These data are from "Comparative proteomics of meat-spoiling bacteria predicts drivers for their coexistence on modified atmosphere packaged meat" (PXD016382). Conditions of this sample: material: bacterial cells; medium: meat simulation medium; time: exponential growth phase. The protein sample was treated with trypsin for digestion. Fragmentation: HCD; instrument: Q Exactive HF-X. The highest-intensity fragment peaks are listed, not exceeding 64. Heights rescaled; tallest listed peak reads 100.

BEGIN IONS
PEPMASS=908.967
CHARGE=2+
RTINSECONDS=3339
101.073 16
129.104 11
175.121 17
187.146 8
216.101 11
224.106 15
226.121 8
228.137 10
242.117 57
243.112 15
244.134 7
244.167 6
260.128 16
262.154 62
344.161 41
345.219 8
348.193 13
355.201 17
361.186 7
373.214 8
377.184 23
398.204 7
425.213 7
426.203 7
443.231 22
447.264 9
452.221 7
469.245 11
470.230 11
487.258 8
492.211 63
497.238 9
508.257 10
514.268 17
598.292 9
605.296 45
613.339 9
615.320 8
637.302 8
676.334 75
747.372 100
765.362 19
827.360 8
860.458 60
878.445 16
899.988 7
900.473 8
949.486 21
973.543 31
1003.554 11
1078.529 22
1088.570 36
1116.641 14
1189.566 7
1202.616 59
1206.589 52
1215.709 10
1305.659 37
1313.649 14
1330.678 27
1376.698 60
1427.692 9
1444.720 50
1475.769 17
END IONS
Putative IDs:
1. GTTLNQNDLLAAIDDSR | near certain
Chemical formula: C74H125N23O30
Monoisotopic mass: 1815.8963 Da
Intensity explained: 62%
Precursor neutral mass: 1815.919 Da
Order not fixed by the main ion series: G1-T3
Peaks accounted for: 747.372 -> y7, 676.334 -> y6, 492.211 -> y4, 262.154 -> y2, 860.458 -> y8, 1202.616 -> y11, 242.117 -> b3-H2O, 1444.720 -> y13, 605.296 -> y5, 1088.570 -> y10, 973.543 -> y9, 1330.678 -> y12, 377.184 -> y3, 175.121 -> y1, 355.201 -> b4-H2O, 101.073 -> Imm-Q, 260.128 -> b3, 243.112 -> int(NQ), 1313.649 -> y12-NH3, 470.230 -> b5-NH3, 469.245 -> b5-H2O, 228.137 -> int(LN), 598.292 -> b6-NH3, 1427.692 -> y13-NH3, 373.214 -> b4, 487.258 -> b5, 345.219 -> a4, 827.360 -> b8-NH3, 615.320 -> b6
Likely interfering peptide: TNQVAVQEAIQEFADR/2 at m/z 909.96, with 216.101 -> b2, 344.161 -> b3, 361.186 -> y3, 443.231 -> b4, 508.257 -> y4, 514.268 -> b5, 613.339 -> b6, 637.302 -> y5, 765.362 -> y6, 878.445 -> y7, 949.486 -> y8, 1078.529 -> y9, 1206.589 -> y10, 1305.659 -> y11, 1376.698 -> y12, 1475.769 -> y13